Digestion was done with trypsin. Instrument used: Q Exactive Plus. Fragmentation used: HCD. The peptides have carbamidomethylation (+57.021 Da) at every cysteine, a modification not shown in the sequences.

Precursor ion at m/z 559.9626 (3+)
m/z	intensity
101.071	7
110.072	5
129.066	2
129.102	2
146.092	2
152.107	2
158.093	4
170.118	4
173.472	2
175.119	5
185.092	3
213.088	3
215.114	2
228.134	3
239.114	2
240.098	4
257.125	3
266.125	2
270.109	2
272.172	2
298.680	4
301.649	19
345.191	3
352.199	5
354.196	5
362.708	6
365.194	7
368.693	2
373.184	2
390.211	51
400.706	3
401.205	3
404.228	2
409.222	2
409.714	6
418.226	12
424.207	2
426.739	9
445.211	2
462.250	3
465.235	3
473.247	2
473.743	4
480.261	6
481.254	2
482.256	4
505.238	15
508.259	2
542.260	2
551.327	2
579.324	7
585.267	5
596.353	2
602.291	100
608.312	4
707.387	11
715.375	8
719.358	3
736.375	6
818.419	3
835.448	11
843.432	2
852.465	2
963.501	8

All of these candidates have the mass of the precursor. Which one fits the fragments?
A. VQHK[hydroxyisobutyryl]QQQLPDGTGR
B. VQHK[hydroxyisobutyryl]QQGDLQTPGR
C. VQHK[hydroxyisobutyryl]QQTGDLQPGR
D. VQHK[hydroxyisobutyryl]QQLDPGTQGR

(A)
Per candidate, the matched b and y ions number 16 for A, 9 for B, 9 for C and 9 for D.

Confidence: high
Peak identities: 101.07 [Q immonium]; 110.07 [H immonium]; 158.09 [y1-NH3]; 175.12 [y1]; 185.09 [int. PD-CO]; 213.09 [int. PD]; 215.11 [y2-NH3]; 228.13 [b2]; 257.13 [int. QQ]; 266.13 [int. QH]; 270.11 [int. PDG]; 301.65 [y6^2+]; 345.19 [b5-H2O^2+]; 352.20 [int. HK[hydroxyisobutyryl]]; 354.20 [b5^2+]; 365.19 [b3]; 373.18 [y4-NH3]; 390.21 [y4]; 409.22 [b6-H2O^2+]; 409.71 [b6-NH3^2+]; 418.23 [b6^2+]; 473.25 [b7-H2O^2+]; 473.74 [b7-NH3^2+]; 480.26 [int. QHK[hydroxyisobutyryl]]; 482.26 [b7^2+]; 505.24 [y5]; 551.33 [a4]; 579.32 [b4]; 585.27 [y6-NH3]; 602.29 [y6]; 608.31 [int. QHK[hydroxyisobutyryl]Q]; 707.39 [b5]; 715.38 [y7]; 818.42 [b6-NH3]; 835.45 [b6]; 843.43 [y8]; 963.50 [b7]